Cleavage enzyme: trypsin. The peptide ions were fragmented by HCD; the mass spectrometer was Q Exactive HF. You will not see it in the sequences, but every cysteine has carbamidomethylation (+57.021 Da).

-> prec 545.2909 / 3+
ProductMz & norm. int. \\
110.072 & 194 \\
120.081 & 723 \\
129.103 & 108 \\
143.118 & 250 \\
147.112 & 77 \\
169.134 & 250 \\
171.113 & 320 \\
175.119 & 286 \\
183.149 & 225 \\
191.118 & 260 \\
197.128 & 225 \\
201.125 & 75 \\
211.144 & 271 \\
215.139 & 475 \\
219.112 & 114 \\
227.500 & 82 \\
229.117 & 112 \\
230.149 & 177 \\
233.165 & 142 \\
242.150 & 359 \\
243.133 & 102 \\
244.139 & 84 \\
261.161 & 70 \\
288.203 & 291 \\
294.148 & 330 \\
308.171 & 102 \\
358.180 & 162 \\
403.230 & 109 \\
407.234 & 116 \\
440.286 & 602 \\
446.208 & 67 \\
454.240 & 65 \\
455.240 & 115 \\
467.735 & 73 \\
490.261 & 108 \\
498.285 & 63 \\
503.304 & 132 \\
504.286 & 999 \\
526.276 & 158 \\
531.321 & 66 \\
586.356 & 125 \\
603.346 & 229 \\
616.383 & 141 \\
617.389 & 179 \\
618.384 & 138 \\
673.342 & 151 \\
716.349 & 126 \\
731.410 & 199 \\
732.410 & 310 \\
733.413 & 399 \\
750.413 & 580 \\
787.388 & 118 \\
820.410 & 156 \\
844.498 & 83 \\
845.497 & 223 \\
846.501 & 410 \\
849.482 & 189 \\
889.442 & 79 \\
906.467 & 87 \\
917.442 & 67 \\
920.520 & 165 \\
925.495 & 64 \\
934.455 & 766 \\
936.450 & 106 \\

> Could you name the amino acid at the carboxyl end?
K = lysine.

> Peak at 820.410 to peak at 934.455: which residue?
Peak-to-peak difference 114.045; matches asparagine (N), residue mass 114.043.

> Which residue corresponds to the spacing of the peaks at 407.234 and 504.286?
The match is proline (P): gap 97.052, residue mass 97.053.

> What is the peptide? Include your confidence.
FAGLHFFNPVPLM(+15.99)K
How sure: very strong

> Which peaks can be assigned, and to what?
immonium H at 110.072 | immonium F at 120.081 | y1-H2O at 129.103 | y1 at 147.112 | a2 at 191.118 | b2 at 219.112 | y2-CH4SO at 230.149 | y2 at 294.148 | internal GLH at 308.171 | internal PLM(+15.99) at 358.180 | y3 at 407.234 | y4-CH4SO at 440.286 | internal GLHF at 455.240 | b8++ at 467.735 | a5 at 498.285 | y4 at 504.286 | b5 at 526.276 | y5 at 603.346 | b6 at 673.342 | b7 at 820.410 | b8-NH3 at 917.442 | b8 at 934.455
Looks chimeric with: GLAVFISDIR (2+), giving b2 at 171.113 | y1 at 175.119 | b3 at 242.150 | y2 at 288.203 | y3 at 403.230 | y4 at 490.261 | y6 at 750.413 | y7 at 849.482 | y8 at 920.520